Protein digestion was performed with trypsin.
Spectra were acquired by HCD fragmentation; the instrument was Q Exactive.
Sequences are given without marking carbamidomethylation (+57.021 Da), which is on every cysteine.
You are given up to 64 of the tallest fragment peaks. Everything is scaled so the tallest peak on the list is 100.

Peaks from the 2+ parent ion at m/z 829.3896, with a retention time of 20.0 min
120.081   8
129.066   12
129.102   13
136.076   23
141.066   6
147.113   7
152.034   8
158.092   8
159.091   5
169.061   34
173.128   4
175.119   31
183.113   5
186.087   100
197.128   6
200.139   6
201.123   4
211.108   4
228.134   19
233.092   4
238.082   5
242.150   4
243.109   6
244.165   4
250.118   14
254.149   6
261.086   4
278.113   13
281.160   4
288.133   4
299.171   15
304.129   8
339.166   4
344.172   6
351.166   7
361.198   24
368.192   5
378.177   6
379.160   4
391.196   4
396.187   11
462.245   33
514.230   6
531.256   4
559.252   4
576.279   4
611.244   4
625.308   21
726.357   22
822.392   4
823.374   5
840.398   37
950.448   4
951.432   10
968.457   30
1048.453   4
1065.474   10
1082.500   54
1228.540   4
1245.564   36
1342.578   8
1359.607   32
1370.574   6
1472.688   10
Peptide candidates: {"GQLNYNQNTYTWR": "99%"}
Elemental formula: C73H104N22O23; Bonds covered: 11 of 12; Neutral mass: 1656.765 Da; Residues the ladder does not order: G1-Q2
Identified fragments:
120.081   8 (none)
129.066   12 (none)
129.102   13 (none)
136.076   23 (Y immonium)
141.066   6 (none)
147.113   7 (none)
152.034   8 (none)
158.092   8 (a2)
159.091   5 (W immonium)
169.061   34 (b2-NH3)
173.128   4 (none)
175.119   31 (y1)
183.113   5 (none)
186.087   100 (b2)
197.128   6 (none)
200.139   6 (internal LN-CO)
201.123   4 (none)
211.108   4 (none)
228.134   19 (internal LN)
233.092   4 (none)
238.082   5 (none)
242.150   4 (internal QL)
243.109   6 (internal NQ)
244.165   4 (none)
250.118   14 (internal NY-CO)
254.149   6 (none)
261.086   4 (none)
278.113   13 (internal NY)
281.160   4 (b3-H2O)
288.133   4 (internal TW)
299.171   15 (b3)
304.129   8 (none)
339.166   4 (none)
344.172   6 (y2-NH3)
351.166   7 (none)
361.198   24 (y2)
368.192   5 (none)
378.177   6 (none)
379.160   4 (internal NTY)
391.196   4 (internal LNY)
396.187   11 (b4-NH3)
462.245   33 (y3)
514.230   6 (none)
531.256   4 (none)
559.252   4 (b5-NH3)
576.279   4 (b5)
611.244   4 (none)
625.308   21 (y4)
726.357   22 (y5)
822.392   4 (y6-H2O)
823.374   5 (y6-NH3)
840.398   37 (y6)
950.448   4 (y7-H2O)
951.432   10 (y7-NH3)
968.457   30 (y7)
1048.453   4 (none)
1065.474   10 (y8-NH3)
1082.500   54 (y8)
1228.540   4 (y9-NH3)
1245.564   36 (y9)
1342.578   8 (y10-NH3)
1359.607   32 (y10)
1370.574   6 (none)
1472.688   10 (y11)